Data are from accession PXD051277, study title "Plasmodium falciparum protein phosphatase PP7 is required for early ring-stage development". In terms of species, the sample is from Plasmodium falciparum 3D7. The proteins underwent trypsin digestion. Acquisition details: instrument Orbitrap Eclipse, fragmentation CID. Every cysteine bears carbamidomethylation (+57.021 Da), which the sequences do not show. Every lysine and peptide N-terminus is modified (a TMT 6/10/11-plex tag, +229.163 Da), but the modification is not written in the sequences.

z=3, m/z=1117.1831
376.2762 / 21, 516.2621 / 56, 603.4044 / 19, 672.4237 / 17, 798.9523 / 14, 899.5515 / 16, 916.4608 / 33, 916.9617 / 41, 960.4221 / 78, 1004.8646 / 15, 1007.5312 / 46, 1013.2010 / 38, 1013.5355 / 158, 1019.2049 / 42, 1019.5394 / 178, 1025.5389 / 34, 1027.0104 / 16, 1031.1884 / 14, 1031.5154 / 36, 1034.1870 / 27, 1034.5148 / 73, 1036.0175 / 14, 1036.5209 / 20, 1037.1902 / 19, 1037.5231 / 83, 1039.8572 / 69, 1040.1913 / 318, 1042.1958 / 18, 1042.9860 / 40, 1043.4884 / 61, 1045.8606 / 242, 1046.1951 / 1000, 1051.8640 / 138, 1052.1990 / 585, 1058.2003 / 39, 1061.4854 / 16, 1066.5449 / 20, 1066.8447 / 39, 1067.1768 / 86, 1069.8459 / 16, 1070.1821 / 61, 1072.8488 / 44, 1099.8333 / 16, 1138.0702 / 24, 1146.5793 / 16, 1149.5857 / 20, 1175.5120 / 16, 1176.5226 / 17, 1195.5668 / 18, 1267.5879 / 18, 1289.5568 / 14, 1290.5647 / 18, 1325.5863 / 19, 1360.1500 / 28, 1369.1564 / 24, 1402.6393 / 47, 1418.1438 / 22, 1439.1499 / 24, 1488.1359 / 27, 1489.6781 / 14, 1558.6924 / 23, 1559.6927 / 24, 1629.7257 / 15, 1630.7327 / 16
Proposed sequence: GNDNTNDTNNLSS(+79.97)AKTS(+79.97)NIS(+79.97)NLK
P(correct): 65%
Other contenders: GNDNTNDTNNLS(+79.97)SAKTS(+79.97)NIS(+79.97)NLK - 10%; GNDNTNDTNNLSS(+79.97)AKT(+79.97)SNIS(+79.97)NLK - 5%
Protein: Major facilitator superfamily-related transporter, putative (PF3D7_0614300, C6KSY4)
Neutral mass: 3348.527 Da
Ion assignments, taking the likeliest candidate:
376.2762 / 21 = y(1), 516.2621 / 56 = b(3), 603.4044 / 19 = y(3), 672.4237 / 17 = y(4)-H3PO4, 798.9523 / 14 = unassigned, 899.5515 / 16 = y(6)-H3PO4, 916.4608 / 33 = unassigned, 916.9617 / 41 = unassigned, 960.4221 / 78 = b(7), 1004.8646 / 15 = unassigned, 1007.5312 / 46 = unassigned, 1013.2010 / 38 = unassigned, 1013.5355 / 158 = unassigned, 1019.2049 / 42 = unassigned, 1019.5394 / 178 = unassigned, 1025.5389 / 34 = unassigned, 1027.0104 / 16 = unassigned, 1031.1884 / 14 = unassigned, 1031.5154 / 36 = unassigned, 1034.1870 / 27 = unassigned, 1034.5148 / 73 = unassigned, 1036.0175 / 14 = unassigned, 1036.5209 / 20 = unassigned, 1037.1902 / 19 = unassigned, 1037.5231 / 83 = unassigned, 1039.8572 / 69 = unassigned, 1040.1913 / 318 = unassigned, 1042.1958 / 18 = unassigned, 1042.9860 / 40 = b(15)^2, 1043.4884 / 61 = b(15)^2 M+1, 1045.8606 / 242 = unassigned, 1046.1951 / 1000 = unassigned, 1051.8640 / 138 = unassigned, 1052.1990 / 585 = unassigned, 1058.2003 / 39 = unassigned, 1061.4854 / 16 = unassigned, 1066.5449 / 20 = y(7)-H3PO4, 1066.8447 / 39 = unassigned, 1067.1768 / 86 = unassigned, 1069.8459 / 16 = unassigned, 1070.1821 / 61 = unassigned, 1072.8488 / 44 = unassigned, 1099.8333 / 16 = unassigned, 1138.0702 / 24 = unassigned, 1146.5793 / 16 = y(16)-H3PO4^2, 1149.5857 / 20 = unassigned, 1175.5120 / 16 = b(9), 1176.5226 / 17 = b(9) M+1, 1195.5668 / 18 = y(16)^2, 1267.5879 / 18 = unassigned, 1289.5568 / 14 = b(10), 1290.5647 / 18 = b(19)^2, 1325.5863 / 19 = unassigned, 1360.1500 / 28 = unassigned, 1369.1564 / 24 = unassigned, 1402.6393 / 47 = b(11), 1418.1438 / 22 = unassigned, 1439.1499 / 24 = unassigned, 1488.1359 / 27 = unassigned, 1489.6781 / 14 = b(12), 1558.6924 / 23 = b(13)-H3PO4, 1559.6927 / 24 = b(13)-H3PO4 M+1, 1629.7257 / 15 = b(14)-H3PO4, 1630.7327 / 16 = b(14)-H3PO4 M+1